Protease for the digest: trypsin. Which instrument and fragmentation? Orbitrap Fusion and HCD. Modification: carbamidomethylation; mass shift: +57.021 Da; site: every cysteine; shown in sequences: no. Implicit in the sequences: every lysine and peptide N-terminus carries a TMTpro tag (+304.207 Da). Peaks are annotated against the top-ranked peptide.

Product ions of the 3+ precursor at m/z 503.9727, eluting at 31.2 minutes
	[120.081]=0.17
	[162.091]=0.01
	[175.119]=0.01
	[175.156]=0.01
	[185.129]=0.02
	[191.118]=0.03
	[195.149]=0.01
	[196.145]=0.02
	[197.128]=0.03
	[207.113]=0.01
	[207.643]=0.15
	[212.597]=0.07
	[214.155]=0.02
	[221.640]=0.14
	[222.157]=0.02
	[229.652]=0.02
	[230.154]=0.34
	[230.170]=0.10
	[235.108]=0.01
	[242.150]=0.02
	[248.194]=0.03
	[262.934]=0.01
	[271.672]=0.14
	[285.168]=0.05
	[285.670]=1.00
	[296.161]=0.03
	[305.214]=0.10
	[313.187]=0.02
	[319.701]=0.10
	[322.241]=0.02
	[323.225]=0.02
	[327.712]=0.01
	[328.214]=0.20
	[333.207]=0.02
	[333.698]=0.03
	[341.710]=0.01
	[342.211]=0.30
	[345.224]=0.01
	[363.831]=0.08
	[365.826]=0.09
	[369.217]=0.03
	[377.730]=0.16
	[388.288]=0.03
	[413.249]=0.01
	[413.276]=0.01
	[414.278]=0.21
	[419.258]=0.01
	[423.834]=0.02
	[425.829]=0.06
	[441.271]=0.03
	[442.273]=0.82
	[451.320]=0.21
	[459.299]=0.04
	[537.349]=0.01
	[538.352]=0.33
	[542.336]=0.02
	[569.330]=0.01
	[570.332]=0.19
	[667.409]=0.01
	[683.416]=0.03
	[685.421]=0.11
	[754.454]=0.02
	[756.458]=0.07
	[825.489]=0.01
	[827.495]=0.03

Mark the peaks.
285.670 b2(2+) | 442.273 b1 | 538.352 y2 | 342.211 b3(2+) | 414.278 a1 | 451.320 y1 | 570.332 b2 | 120.081 Imm-F | 377.730 b4(2+) | 221.640 b1(2+) | 685.421 y3 | 305.214 whole tag | 756.458 y4 | 333.698 b3-NH3(2+) | 827.495 y5 | 369.217 b4-NH3(2+) | 683.416 b3 | 185.129 int LA | 754.454 b4 | 542.336 a2 | 333.207 b3-H2O(2+) | 242.150 int QL | 214.155 int QL-CO | 313.187 int QLA | 207.113 int FS-CO | 667.409 y3-H2O | 413.249 b5(2+) | 825.489 b5 | 235.108 int FS

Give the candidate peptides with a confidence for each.
HQLAAFSK
Certainty: 0.99

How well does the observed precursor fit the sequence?
Taking 503.9726 as the calculated m/z, the error equals +0.2 ppm.